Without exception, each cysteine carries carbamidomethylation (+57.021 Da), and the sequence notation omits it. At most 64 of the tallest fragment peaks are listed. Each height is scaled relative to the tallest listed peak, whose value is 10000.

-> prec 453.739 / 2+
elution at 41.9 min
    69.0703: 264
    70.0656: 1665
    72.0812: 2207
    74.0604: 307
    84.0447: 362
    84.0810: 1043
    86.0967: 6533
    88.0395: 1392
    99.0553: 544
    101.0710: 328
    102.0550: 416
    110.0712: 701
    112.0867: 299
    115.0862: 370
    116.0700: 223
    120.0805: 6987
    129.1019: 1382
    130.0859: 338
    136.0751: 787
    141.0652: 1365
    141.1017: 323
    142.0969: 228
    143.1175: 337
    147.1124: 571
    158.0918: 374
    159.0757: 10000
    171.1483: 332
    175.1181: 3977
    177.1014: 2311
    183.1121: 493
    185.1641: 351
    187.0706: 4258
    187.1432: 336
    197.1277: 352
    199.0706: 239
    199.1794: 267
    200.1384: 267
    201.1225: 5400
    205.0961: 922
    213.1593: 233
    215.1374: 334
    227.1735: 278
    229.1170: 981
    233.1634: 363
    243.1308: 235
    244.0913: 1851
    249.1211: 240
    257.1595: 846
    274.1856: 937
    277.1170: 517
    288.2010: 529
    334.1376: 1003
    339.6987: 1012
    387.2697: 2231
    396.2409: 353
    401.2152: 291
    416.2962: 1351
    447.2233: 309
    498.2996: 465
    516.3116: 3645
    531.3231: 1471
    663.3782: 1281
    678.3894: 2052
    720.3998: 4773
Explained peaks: y(1) +R 175.1181; y(2) +V 274.1856; y(3) +I 387.2697; y(4) +E 516.3116; y(5) +F 663.3782; y(6) +G 720.3998; b(2) +DA 187.0706; b(3) +G 244.0913; y(1)-NH3 158.0918; y(2)-NH3 257.1595; y(4)-H2O 498.2996; a(1) 88.0395; a(2) 159.0757; int GF-CO 177.1014; int IV-CO 185.1641; int GF 205.0961; int IV 213.1593; int EI-CO 215.1374; int EI 243.1308; int FE-CO 249.1211; int FE 277.1170; int GFE 334.1376; int GFEI 447.2233; imm. V 72.0812; imm. E-H2O 84.0447; imm. L/I 86.0967; imm. E 102.0550; imm. R-NH3 112.0867; imm. F 120.0805
Leading candidate: DAGFEIVR
P(correct): 0.99
Molecular formula: C40H63N11O13 | Monoisotopic mass: 905.4607 Da | Explained intensity: 69% | Bonds covered: 6 of 7 | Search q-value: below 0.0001 | Protein match: Methyltransferase (PTTT1_LOCUS47753, A0A8J9X895) | Position in protein: 206-213 | Protein's organism: Phaeodactylum tricornutum | Measured neutral mass: 905.463 Da | Order not shown by the fragments: D1-A2

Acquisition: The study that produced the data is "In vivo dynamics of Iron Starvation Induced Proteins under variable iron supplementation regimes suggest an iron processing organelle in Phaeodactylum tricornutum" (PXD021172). organism=Phaeodactylum tricornutum. Conditions of this sample: material: cells. The peptides come from proteins digested with trypsin. The instrument in this experiment was Q Exactive Plus.